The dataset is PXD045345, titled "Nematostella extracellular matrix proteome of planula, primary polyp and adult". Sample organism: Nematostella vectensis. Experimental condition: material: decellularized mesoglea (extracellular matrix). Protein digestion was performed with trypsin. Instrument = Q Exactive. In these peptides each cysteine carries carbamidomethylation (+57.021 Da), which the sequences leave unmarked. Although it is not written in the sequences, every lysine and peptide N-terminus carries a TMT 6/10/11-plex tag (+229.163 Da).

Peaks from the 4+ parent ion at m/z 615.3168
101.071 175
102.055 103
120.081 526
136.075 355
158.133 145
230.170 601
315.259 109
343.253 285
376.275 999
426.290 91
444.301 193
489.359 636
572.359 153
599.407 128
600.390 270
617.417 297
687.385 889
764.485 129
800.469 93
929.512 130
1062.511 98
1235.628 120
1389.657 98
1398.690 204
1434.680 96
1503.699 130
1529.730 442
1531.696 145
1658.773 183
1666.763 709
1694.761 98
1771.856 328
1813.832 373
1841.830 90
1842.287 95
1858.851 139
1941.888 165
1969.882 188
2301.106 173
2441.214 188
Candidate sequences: no confident match